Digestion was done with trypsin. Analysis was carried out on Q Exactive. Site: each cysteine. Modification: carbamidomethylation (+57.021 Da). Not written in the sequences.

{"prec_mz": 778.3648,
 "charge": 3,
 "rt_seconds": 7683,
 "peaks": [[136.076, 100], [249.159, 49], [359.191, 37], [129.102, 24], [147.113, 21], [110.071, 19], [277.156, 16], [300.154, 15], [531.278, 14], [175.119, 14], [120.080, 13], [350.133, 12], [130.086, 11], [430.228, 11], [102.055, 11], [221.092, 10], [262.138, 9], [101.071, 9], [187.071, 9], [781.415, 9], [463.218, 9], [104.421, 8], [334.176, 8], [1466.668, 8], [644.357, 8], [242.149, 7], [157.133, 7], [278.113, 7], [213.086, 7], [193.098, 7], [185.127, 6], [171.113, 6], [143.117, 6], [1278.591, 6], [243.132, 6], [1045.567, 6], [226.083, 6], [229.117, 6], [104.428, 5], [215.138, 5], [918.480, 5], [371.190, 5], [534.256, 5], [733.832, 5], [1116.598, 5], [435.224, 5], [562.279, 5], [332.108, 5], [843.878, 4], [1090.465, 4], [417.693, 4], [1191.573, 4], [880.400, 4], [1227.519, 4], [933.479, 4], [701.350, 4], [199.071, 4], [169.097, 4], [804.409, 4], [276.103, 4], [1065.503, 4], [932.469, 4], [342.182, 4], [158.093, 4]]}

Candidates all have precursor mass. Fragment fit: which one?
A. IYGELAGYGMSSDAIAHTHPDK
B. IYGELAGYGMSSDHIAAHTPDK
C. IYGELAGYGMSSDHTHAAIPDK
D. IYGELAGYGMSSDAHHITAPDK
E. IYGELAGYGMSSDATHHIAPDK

D
A count of matched b and y ions gives 12 for A, 11 for B, 11 for C, 16 for D and 13 for E.

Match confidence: 0.99
Ion assignments:
| m/z | ion |
|---|---|
| 102.055 | imm(E) |
| 110.071 | imm(H) |
| 129.102 | y1-H2O |
| 130.086 | y1-NH3 |
| 136.076 | imm(Y) |
| 147.113 | y1 |
| 157.133 | int. LA-CO |
| 169.097 | int. AP |
| 185.127 | int. LA |
| 187.071 | int. GE |
| 193.098 | int. YG-CO |
| 213.086 | int. PD |
| 215.138 | int. IT |
| 221.092 | int. YG |
| 242.149 | int. LAG |
| 243.132 | int. EL |
| 249.159 | a2 |
| 262.138 | y2 |
| 276.103 | int. GMS |
| 277.156 | b2 |
| 278.113 | int. GYG |
| 300.154 | int. GEL |
| 334.176 | b3 |
| 350.133 | int. YGE |
| 359.191 | y3 |
| 371.190 | int. GELA |
| 430.228 | y4 |
| 435.224 | a4 |
| 463.218 | b4 |
| 531.278 | y5 |
| 644.357 | y6 |
| 733.832 | y14^2 |
| 781.415 | y7 |
| 843.878 | y16^2 |
| 918.480 | y8 |
| 1191.573 | y11 |
| 1278.591 | y12 |
| 1466.668 | y14 |